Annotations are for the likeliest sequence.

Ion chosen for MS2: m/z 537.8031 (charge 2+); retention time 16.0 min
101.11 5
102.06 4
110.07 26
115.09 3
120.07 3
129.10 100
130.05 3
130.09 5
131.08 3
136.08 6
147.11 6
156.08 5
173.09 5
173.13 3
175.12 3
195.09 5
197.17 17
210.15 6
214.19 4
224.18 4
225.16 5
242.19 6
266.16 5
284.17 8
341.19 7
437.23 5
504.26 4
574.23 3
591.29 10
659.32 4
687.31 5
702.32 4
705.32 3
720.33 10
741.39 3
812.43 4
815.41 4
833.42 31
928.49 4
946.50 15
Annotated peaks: 147.11: y_1; 284.17: y_2; 341.19: y_3; 504.26: y_4; 591.29: y_5; 720.33: y_6; 833.42: y_7; 946.50: y_8; 242.19: b_2; 928.49: b_8; 129.10: y_1-H2O; 130.09: y_1-NH3; 266.16: y_2-H2O; 702.32: y_6-H2O; 815.41: y_7-H2O; 224.18: b_2-H2O; 225.16: b_2-NH3; 101.11: a_1; 214.19: a_2; 195.09: int. GH; 102.06: imm(E); 110.07: imm(H); 136.08: imm(Y)
Proposed peptides: {"KIIESYGHK": "99%"}
Mods: none
Theoretical neutral mass: 1073.5869 Da
Mass error: +4.4 ppm
Explained intensity: 78%
Order not fixed by the main ion series: none

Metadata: This sample is of Macrostomum lignano origin. Conditions of this sample: strain: DV1; material: tail tissue; extract: deglycosylated. Digestion of the proteins employed Lys-N. Mass spectrometer Q Exactive, fragmentation HCD.